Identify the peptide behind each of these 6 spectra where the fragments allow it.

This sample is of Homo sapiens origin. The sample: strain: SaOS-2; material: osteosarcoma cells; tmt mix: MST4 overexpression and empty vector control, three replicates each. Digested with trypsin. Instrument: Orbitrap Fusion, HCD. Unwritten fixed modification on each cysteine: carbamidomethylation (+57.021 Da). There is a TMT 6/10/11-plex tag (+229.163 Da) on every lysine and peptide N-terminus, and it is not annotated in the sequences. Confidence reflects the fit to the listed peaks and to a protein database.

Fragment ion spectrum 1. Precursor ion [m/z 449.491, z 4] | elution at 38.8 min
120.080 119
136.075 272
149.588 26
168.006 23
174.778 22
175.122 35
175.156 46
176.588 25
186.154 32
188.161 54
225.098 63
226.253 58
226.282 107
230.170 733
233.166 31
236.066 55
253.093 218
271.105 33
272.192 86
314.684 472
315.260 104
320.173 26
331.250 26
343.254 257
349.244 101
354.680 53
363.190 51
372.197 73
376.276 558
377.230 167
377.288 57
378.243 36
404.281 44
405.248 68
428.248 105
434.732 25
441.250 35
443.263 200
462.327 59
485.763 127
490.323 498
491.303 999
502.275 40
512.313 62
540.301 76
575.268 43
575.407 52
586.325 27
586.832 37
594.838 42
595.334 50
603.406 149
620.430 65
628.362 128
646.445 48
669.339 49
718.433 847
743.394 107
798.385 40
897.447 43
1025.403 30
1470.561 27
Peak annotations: none made
What it could be: no reliable match

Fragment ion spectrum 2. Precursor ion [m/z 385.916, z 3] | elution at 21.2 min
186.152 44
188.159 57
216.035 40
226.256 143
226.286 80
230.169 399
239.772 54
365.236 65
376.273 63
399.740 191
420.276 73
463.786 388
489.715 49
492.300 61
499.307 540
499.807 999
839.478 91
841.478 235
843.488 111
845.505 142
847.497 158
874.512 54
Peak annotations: none made
What it could be: no peptide assigned

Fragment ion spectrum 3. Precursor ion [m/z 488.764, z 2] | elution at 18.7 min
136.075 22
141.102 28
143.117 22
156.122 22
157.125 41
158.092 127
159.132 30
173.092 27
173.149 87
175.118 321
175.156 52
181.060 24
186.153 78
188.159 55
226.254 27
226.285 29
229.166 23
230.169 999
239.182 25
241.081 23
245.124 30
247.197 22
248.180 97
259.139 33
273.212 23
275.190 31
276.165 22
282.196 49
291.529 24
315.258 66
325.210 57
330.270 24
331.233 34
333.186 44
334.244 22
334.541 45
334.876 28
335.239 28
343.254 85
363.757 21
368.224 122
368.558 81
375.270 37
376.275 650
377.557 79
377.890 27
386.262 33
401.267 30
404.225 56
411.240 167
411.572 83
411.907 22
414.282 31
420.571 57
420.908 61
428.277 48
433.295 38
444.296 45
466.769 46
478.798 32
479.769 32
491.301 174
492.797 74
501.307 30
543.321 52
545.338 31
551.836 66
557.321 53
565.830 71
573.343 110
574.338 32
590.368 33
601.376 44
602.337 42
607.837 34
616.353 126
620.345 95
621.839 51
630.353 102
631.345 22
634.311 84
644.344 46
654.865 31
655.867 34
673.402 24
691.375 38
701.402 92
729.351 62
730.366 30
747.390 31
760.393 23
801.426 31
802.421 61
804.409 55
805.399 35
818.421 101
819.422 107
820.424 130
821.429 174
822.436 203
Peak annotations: none made
What it could be: unidentified

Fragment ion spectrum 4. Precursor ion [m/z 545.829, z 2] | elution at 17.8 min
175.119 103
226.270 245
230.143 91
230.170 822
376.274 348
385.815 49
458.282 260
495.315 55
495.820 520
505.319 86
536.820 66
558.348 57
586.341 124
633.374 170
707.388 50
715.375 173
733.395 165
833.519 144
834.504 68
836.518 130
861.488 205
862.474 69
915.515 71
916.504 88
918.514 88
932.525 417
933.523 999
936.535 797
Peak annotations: none made
What it could be: not identified

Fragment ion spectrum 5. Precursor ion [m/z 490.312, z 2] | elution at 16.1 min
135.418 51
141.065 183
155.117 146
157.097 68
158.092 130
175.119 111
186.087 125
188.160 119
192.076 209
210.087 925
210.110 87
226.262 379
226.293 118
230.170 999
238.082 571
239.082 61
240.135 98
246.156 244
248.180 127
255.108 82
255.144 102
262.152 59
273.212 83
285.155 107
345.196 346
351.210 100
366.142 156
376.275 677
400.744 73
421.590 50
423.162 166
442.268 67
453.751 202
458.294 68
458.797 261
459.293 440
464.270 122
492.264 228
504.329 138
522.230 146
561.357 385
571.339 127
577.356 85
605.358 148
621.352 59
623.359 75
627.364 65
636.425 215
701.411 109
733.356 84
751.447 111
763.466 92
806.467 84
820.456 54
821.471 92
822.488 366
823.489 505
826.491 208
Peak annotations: none made
What it could be: no confident match

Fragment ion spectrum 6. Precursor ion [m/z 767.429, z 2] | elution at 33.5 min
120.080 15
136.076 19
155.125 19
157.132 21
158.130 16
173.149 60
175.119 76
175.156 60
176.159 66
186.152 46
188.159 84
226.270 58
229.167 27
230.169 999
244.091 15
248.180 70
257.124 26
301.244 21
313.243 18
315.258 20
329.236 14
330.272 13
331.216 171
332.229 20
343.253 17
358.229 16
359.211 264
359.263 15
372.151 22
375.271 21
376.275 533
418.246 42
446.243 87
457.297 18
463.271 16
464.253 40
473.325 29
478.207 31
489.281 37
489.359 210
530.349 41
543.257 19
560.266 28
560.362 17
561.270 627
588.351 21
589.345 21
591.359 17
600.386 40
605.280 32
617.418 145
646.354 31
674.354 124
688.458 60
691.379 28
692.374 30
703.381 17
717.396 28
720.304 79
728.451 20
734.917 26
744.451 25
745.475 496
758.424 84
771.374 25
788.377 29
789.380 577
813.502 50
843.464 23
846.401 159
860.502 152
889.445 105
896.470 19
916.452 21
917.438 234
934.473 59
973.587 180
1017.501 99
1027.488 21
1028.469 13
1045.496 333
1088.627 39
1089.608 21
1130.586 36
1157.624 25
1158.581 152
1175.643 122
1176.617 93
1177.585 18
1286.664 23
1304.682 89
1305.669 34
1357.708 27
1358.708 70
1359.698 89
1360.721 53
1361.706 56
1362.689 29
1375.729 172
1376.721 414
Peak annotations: {"y1": 376.275, "y2": 489.359, "y3": 617.418, "y4": 688.458, "y8": 1176.617, "b1": 358.229, "b5": 846.401, "b6": 917.438, "b7": 1045.496, "b8": 1158.581, "y3-NH3": 600.386, "b7-H2O": 1027.488, "b7-NH3": 1028.469, "a6": 889.445, "a7": 1017.501, "a8": 1130.586, "precursor-H2O++": 758.424, "cleaved tag": 230.169}
What it could be: {"QEEETAQLK": 0.45}